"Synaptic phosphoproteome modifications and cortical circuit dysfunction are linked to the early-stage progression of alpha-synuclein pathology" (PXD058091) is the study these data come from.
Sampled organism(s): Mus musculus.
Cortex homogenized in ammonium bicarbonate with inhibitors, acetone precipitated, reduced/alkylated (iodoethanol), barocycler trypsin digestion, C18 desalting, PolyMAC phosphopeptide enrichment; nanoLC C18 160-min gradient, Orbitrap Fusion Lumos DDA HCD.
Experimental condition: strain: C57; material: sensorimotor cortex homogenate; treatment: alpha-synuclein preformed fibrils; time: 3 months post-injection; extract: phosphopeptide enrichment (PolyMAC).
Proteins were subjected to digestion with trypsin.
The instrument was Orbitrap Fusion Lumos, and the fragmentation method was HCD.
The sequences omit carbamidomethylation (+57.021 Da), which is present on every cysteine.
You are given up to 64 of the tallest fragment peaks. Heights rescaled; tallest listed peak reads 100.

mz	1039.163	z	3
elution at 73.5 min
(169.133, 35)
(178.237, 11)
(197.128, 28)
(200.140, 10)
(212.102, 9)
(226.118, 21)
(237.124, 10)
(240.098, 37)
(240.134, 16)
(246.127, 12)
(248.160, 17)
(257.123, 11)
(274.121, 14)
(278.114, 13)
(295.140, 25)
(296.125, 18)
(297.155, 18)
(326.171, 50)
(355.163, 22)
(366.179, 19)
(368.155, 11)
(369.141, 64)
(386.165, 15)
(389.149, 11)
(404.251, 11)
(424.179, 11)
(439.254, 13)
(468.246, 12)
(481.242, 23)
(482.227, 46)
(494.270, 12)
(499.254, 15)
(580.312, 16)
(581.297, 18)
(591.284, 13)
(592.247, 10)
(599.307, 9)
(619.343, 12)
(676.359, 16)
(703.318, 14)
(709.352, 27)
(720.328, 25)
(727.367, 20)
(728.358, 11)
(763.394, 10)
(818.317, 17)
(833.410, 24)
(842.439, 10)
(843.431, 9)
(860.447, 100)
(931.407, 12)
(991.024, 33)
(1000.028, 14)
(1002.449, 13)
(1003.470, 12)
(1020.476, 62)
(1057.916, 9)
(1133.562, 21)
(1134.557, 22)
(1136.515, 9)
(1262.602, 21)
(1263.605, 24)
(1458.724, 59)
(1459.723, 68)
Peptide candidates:
#1 QQELVEPAQS[+79.9663]PQELPVEICPSGSQGVTK, very strong
Modified residues: phosphorylation on S10; Elemental formula: C129H212N35O50PS; Monoisotopic mass: 3114.4581 Da; Matched intensity: 71%; Cleavages seen: 14 of 27; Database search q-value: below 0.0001; Protein match: Inositol hexakisphosphate and diphosphoinositol-pentakisphosphate kinase 1 (Ppip5k1, A2ARP1); Location: 1225-1252; Protein's organism: Mus musculus; Observed mass: 3114.467 Da; Order not shown by the fragments: V5-E6, P7-L14, P15-V16, S23-Q24, G25-V26, T27-K28
Annotation: 169.133 internal-PV-28; 197.128 internal-PV; 226.118 internal-PQ; 240.098 b2-17; 246.127 internal-IC-28; 248.160 y2; 257.123 b2; 274.121 internal-IC; 297.155 internal-PAQ; 326.171 internal-VEP; 355.163 internal-PQE; 368.155 b3-18; 369.141 b3-17; 386.165 b3; 404.251 y4; 439.254 internal-LVEP; 468.246 internal-PQEL; 481.242 b4-18; 482.227 b4-17; 499.254 b4; 580.312 b5-18; 581.297 b5-17; 619.343 y6; 676.359 y7; 709.352 b6-18; 727.367 b6; 763.394 y8; 842.439 y9-18; 860.447 y9; 1020.476 y10; 1133.562 y11; 1134.557 y11 iso1; 1262.602 y12; 1263.605 y12 iso1; 1458.724 y14; 1459.723 y14 iso1